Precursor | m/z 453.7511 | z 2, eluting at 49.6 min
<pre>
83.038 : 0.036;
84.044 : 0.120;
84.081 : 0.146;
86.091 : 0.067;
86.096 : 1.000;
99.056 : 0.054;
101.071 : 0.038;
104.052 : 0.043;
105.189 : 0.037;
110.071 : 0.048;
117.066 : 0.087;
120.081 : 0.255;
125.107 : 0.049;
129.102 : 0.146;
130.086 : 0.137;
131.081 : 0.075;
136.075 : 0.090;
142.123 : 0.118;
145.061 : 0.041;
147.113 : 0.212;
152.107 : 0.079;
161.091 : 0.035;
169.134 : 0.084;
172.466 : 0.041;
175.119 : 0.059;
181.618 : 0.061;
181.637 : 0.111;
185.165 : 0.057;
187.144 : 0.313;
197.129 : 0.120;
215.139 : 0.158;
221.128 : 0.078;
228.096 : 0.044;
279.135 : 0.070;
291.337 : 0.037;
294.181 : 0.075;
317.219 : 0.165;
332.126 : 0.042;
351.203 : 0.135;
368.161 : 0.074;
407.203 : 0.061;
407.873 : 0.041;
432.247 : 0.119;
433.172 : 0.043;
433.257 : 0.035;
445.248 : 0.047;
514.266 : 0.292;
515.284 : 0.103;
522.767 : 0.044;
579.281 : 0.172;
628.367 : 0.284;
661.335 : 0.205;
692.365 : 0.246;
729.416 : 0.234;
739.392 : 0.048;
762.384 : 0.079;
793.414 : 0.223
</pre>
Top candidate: LTLM(ox)DGLK, confident
PTMs: oxidation on M4; Molecular formula: C39H71N9O13S; Calculated monoisotopic mass: 905.4892 Da; Error: -1.7 ppm; Matched intensity: 55%; Precursor neutral mass: 905.488 Da; Stretches of unproven order: G6-L7
Fragment ions: 147.113 y1 | 317.219 y3 | 432.247 y4 | 579.281 y5 | 692.365 y6 | 793.414 y7 | 215.139 b2 | 129.102 y1-H2O | 130.086 y1-NH3 | 515.284 y5-CH4SO | 628.367 y6-CH4SO | 729.416 y7-CH4SO | 197.129 b2-H2O | 187.144 a2 | 84.081 immonium K-NH3 | 86.096 immonium L/I | 104.052 immonium M

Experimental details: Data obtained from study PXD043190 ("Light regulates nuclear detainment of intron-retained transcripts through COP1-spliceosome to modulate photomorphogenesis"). Sample organism: Arabidopsis thaliana. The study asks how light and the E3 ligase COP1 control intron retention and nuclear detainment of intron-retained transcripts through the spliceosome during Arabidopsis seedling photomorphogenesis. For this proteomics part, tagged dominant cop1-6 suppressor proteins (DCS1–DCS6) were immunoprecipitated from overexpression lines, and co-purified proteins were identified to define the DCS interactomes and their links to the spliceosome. Conditions of this sample: genotype: DCS2 overexpression (YFP tag); treatment: immunoprecipitation bait DCS2 (YFP tag). The proteins underwent trypsin digestion. The measurements used Orbitrap Fusion as the mass spectrometer and HCD for fragmentation.